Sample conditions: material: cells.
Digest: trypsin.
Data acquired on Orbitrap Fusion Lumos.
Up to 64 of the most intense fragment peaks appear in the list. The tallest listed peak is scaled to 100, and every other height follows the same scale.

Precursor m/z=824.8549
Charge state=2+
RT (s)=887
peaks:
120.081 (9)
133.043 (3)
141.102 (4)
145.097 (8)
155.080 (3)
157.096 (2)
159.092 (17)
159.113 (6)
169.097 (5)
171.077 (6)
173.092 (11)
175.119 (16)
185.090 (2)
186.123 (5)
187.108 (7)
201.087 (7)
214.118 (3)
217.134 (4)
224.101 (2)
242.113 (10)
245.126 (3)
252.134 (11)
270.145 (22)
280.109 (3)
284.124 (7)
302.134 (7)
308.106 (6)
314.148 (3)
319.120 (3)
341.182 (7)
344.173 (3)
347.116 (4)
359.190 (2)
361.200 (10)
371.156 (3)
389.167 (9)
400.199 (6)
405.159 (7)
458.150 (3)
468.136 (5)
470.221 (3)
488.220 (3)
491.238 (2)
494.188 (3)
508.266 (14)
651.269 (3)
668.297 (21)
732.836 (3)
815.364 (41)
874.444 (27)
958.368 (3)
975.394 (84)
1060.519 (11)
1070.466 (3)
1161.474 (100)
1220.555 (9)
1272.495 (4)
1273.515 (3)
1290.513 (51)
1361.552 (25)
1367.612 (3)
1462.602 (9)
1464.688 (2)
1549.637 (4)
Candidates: {"VSTAEWC(cam)FC(cam)FWR": "99%"}
Mods: carbamidomethylation on C7 and carbamidomethylation on C9
Calculated mass: 1647.6963 Da
Intensity explained: 80%
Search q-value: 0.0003
Observed mass: 1647.695 Da
Assigned peaks:
- 120.08: imm F
- 133.04: imm C(cam)
- 145.10: internal TA-CO
- 155.08: internal TA-H2O
- 159.09: imm W
- 159.11: a2+
- 169.10: b2-H2O+
- 173.09: internal TA
- 175.12: y1+
- 187.11: b2+
- 201.09: internal AE
- 270.15: b3-H2O+
- 280.11: internal C(cam)F-CO
- 284.12: internal TAE-H2O
- 302.13: internal TAE
- 308.11: internal C(cam)F
- 319.12: internal WC(cam)-CO
- 341.18: b4-H2O+
- 344.17: y2-NH3+
- 347.12: internal WC(cam)
- 359.19: b4+
- 361.20: y2+
- 389.17: internal STAE
- 468.14: internal C(cam)FC(cam)
- 470.22: b5-H2O+
- 491.24: y3-NH3+
- 494.19: internal WC(cam)F
- 508.27: y3+
- 651.27: y4-NH3+
- 668.30: y4+
- 815.36: y5+
- 958.37: y6-NH3+
- 975.39: y6+
- 1161.47: y7+
- 1272.50: y8-H2O+
- 1290.51: y8+
- 1361.55: y9+
- 1462.60: y10+
- 1549.64: y11+